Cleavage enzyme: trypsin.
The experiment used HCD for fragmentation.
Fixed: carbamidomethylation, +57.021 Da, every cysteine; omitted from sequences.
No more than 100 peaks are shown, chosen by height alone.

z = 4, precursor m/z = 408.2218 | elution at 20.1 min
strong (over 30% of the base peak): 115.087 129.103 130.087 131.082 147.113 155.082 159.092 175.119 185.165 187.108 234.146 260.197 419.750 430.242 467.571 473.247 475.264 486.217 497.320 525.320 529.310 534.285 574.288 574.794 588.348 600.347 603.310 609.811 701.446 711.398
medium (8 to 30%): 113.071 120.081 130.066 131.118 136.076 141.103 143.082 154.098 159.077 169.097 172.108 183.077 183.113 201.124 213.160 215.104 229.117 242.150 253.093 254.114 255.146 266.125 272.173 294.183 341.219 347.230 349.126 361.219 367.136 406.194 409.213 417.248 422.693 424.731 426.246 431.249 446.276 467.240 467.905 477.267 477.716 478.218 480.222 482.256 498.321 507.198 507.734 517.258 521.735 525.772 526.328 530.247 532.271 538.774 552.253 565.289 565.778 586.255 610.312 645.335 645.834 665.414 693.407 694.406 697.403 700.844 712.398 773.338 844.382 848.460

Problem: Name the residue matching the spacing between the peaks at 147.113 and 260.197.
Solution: The two peaks differ by 113.084; this matches leucine or isoleucine (L/I), residue mass 113.084.

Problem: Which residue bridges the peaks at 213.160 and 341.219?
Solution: Delta = 128.059; match: glutamine (Q) (residue mass 128.059).

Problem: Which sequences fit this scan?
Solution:
  VLQAAANNHHQWLK (very strong)

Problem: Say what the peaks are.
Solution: 147.113 [y1], 260.197 [y2], 446.276 [y3], 711.398 [y5], 848.460 [y6], 424.731 [y6^2], 538.774 [y8^2], 574.288 [y9^2], 609.811 [y10^2], 645.335 [y11^2], 213.160 [b2], 341.219 [b3], 129.103 [y1-H2O], 130.087 [y1-NH3], 565.778 [y9-NH3^2], 700.844 [y12-NH3^2], 185.165 [a2], 565.289 [int HQWL], 159.092 [immonium W], 574.794 [y9^2 isotope], 610.312 [y10^2 isotope], 645.834 [y11^2 isotope], 712.398 [y5 isotope]

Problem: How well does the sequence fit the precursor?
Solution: The theoretical m/z is 408.2207, which gives an error of +2.8 ppm.